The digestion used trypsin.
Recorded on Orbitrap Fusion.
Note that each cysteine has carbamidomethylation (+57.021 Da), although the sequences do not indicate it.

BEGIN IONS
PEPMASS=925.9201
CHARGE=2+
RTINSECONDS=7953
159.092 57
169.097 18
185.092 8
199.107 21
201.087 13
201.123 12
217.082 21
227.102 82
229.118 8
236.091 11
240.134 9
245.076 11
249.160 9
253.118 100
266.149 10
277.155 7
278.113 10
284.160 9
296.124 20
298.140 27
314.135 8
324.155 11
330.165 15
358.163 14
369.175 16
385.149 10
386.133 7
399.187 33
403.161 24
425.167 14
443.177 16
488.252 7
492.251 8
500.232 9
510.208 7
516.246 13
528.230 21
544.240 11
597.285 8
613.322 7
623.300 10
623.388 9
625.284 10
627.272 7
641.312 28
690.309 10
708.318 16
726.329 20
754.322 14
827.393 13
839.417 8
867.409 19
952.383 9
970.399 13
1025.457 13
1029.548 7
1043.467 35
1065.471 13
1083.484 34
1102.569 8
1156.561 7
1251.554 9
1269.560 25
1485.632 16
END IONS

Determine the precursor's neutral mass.
The expression (m/z − 1.00728) × 2 evaluates to 1849.826 Da.

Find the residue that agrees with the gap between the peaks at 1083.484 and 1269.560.
Gap of 186.076 observed, consistent with residue mass 186.079 for tryptophan (W).

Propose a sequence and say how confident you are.
1. ESPEPSVDELWTDIYA | 0.99

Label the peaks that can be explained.
253.118	y2
217.082	b2
314.135	b3
443.177	b4
726.329	b7
970.399	b9
1083.484	b10
1269.560	b11
1485.632	b13
296.124	b3-18
425.167	b4-18
708.318	b7-18
952.383	b9-18
1065.471	b10-18
1251.554	b11-18
266.149	PSV-18 internal
284.160	PSV internal
324.155	PEP internal
330.165	TDI internal
358.163	DEL internal
385.149	WTD-18 internal
399.187	PSVD internal
403.161	WTD internal
516.246	LWTD internal
528.230	PSVDE internal
544.240	DELW internal
625.284	PEPSVD internal
641.312	PSVDEL internal
159.092	W immonium

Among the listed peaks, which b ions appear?
b2, b3, b4, b7, b9, b10, b11 and b13.

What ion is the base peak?
The peak at m/z 253.118 comes from y2, that is, the last 2 residues (YA), charge 1+.

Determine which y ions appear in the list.
y2.

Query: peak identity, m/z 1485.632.
m/z 1485.632 = b13; the first 13 residues (ESPEPSVDELWTD), charge 1+.